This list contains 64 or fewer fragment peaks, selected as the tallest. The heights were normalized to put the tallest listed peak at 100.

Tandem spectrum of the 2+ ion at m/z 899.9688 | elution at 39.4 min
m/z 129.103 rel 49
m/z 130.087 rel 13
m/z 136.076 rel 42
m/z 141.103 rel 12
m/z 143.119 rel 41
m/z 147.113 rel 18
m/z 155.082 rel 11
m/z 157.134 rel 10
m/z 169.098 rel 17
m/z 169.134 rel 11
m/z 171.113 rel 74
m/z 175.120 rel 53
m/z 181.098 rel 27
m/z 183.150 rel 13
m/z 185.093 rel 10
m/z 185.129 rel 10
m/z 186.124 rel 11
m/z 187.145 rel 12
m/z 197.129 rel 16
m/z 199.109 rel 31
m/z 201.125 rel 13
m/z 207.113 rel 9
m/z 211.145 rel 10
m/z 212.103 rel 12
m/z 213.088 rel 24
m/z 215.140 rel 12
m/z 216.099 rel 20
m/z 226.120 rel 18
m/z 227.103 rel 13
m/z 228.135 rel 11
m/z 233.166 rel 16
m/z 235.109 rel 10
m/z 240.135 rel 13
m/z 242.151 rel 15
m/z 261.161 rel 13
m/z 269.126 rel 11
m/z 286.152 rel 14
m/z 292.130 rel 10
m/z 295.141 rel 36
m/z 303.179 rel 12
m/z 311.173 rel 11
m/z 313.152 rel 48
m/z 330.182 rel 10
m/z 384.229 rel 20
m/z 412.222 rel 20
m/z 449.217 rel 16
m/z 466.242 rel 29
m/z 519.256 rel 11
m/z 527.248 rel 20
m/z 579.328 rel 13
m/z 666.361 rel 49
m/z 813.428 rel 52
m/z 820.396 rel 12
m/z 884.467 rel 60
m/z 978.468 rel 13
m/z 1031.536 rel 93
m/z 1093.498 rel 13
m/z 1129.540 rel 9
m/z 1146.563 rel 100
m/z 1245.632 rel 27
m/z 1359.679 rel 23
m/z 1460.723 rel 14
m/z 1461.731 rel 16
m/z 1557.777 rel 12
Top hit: GLAPTNVDFAFSLYQR (prob. 99%)
Matched intensity: 72% | Cleavages seen: 14 of 15 | Taxon: Cavia porcellus | Measured neutral mass: 1797.923 Da | Order not shown by the fragments: G1-L2
Assignments: {"y1": 175.120, "y2": 303.179, "y3": 466.242, "y4": 579.328, "y5": 666.361, "y6": 813.428, "y7": 884.467, "y8": 1031.536, "y9": 1146.563, "y10": 1245.632, "y11": 1359.679, "y12": 1460.723, "y13": 1557.777, "b2": 171.113, "b3": 242.151, "y2-NH3": 286.152, "y3-NH3": 449.217, "y9-NH3": 1129.540, "a2": 143.119, "int(AP-CO)": 141.103, "int(LA-CO)": 157.134, "int(AP)": 169.098, "int(PT-H2O)": 181.098, "int(LA)": 185.129, "int(PT)": 199.109, "int(SL)": 201.125, "int(FS-CO)": 207.113, "int(TN)": 216.099, "int(FS)": 235.109, "int(YQ)": 292.130, "int(PTN-H2O)": 295.141, "int(PTN)": 313.152, "int(PTNV)": 412.222, "int(PTNVD)": 527.248, "immonium Y": 136.076, "y12 isotope": 1461.731}

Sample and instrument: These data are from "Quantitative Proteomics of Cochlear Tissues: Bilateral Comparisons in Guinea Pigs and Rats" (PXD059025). Organisms in this study: Rattus norvegicus and Cavia porcellus. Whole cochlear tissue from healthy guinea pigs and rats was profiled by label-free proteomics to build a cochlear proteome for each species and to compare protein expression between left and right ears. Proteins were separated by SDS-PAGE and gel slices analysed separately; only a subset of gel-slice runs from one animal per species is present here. Proteins were cut into peptides with trypsin. Run on Q Exactive, fragmented with HCD.